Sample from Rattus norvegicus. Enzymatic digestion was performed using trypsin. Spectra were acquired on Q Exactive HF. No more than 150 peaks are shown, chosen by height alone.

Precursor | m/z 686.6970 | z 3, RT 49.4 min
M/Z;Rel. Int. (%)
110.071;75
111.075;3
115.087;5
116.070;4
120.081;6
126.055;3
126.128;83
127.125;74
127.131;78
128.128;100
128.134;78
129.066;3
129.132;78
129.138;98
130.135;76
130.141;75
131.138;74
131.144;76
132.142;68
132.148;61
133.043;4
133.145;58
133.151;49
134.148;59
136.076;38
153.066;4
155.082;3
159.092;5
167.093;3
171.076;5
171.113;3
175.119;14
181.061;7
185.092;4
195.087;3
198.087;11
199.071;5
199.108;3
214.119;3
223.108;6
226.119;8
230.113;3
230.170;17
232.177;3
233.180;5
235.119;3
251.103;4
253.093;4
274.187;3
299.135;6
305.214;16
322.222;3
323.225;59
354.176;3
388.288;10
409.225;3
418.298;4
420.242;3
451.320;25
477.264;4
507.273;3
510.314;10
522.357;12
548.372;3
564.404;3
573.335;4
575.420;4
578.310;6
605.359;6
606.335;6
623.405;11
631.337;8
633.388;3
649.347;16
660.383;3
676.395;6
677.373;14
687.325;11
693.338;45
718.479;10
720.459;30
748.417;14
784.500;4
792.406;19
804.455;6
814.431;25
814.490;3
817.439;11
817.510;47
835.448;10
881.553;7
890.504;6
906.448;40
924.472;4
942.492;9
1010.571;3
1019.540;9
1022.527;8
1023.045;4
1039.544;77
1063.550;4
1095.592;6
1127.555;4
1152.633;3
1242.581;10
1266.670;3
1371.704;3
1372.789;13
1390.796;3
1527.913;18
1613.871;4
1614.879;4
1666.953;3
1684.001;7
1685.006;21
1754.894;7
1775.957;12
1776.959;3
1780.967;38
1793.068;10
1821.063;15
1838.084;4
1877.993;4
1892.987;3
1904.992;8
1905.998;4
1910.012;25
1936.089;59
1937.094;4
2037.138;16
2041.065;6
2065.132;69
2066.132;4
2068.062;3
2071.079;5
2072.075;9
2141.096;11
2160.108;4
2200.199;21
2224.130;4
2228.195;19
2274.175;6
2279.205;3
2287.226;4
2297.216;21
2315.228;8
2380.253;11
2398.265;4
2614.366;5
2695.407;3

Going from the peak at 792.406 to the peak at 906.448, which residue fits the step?
The peaks are 114.042 apart, matching asparagine (N) with residue mass 114.043.

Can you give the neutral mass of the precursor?
2057.069 Da = 3 × (m/z − 1.00728).

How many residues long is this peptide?
16 residues long.

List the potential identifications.
(tmtpro)-DSADVNIPQHANVAFR
ID confidence: secure, 99%

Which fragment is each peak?
y1 175.119
y5 606.335
y6 677.373
y7 814.431
y8 942.492
y9 1039.544
y10 1152.633
y11 1266.670
b1 420.242
b2 507.273
b3 578.310
b4 693.338
b5 792.406
b6 906.448
b7 1019.540
imm(H) 110.071
imm(F) 120.081
whole tag 305.214
reporter 126.128
reporter 127.125
reporter 127.131
reporter 128.128
reporter 128.134
reporter 129.132
reporter 129.138
reporter 130.135
reporter 130.141
reporter 131.138
reporter 131.144
reporter 132.142
reporter 132.148
reporter 133.145
reporter 133.151
reporter 134.148
imm(H)+i 111.075